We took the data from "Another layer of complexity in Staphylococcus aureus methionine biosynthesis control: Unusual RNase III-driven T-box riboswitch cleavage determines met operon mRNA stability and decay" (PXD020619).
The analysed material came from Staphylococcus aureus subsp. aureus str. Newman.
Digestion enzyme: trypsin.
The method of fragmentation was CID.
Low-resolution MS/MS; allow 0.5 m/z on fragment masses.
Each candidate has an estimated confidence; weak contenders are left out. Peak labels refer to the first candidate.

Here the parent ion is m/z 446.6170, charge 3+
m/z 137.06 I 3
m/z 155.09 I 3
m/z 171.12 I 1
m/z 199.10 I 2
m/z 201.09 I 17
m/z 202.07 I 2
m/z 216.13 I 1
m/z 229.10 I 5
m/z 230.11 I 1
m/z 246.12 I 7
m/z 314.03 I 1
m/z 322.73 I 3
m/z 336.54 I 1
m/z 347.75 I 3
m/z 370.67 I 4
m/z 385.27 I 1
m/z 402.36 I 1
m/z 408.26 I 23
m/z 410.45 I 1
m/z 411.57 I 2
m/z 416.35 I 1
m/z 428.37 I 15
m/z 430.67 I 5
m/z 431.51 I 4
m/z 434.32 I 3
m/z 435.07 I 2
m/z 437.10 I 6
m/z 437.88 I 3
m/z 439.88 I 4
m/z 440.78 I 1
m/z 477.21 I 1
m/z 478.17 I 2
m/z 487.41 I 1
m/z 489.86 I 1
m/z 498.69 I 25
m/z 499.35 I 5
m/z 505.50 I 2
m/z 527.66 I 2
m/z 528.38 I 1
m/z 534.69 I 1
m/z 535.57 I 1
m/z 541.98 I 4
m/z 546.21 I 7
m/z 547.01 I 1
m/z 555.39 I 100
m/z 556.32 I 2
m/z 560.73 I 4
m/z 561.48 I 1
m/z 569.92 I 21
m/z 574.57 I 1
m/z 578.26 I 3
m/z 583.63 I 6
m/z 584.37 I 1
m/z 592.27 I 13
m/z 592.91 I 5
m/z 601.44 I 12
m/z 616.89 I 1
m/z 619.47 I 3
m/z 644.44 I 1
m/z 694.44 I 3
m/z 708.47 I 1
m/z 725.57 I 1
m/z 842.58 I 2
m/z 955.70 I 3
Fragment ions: 155.09 y1 +K(+8.01), 694.44 y6, 347.75 y6²⁺, 498.69 y8²⁺ +K(+8.01)R(+10.01), 555.39 y9²⁺ +L, 408.26 y10³⁺ +I, 229.10 b2 +DI, 478.17 b4 +LK(+8.01), 322.73 b5²⁺ +R(+10.01), 592.27 b10²⁺, 137.06 y1-H2O, 201.09 a2
First choice: DILK(+8.01)R(+10.01)PVITEK(+8.01)
Reliability: confident
Modified residues: a heavy SILAC label on K4, a heavy SILAC label on R5 and a heavy SILAC label on K11
Theoretical neutral mass: 1336.8289 Da
Error: +0.2 ppm
Matched intensity: 54%
Bond coverage: 6 of 10
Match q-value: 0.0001
From protein: Large ribosomal subunit protein uL23 (rplW, A6QJ90)
Location: 5-15
Precursor neutral mass: 1336.829 Da
Order not fixed by the main ion series: P6-E10